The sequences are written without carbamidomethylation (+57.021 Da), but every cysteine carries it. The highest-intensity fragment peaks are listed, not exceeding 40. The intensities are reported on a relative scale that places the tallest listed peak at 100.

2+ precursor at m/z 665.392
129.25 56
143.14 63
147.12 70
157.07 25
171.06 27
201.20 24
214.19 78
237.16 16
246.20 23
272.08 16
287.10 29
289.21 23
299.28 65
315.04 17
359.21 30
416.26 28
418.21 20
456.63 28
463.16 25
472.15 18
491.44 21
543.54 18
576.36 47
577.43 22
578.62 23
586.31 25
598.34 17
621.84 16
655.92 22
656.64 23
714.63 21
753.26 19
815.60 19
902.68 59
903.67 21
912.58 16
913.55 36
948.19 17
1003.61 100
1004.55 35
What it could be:
#1 GVGITSTQAVAVVK, probability 0.99
Modifications: none
Chemical formula: C58H104N16O19
Share of listed intensity explained: 46%
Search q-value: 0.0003
Organism: Methylorubrum extorquens
Stretches of unproven order: G1-V2, T7-Q8, A9-V10, A11-V12
Labelled peaks: {"y10": 1003.61, "b3": 214.19, "y1": 147.12, "y9": 902.68, "a2 or y1-H2O": 129.25, "y10 isotope": 1004.55, "y4": 416.26, "b2": 157.07, "y6": 586.31, "y2": 246.20, "precursor-H2O++": 656.64, "y9 isotope": 903.67, "y8": 815.60, "b7-H2O": 598.34}

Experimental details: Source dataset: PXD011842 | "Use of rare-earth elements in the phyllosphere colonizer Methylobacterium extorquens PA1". Organism: Methylorubrum extorquens PA1. Recorded for this sample: strain: PA1; material: bacterial cells. Protease: trypsin. Spectra were acquired by HCD fragmentation; the instrument was Orbitrap Fusion. Fragments were measured at unit resolution, so match them within 0.5 m/z.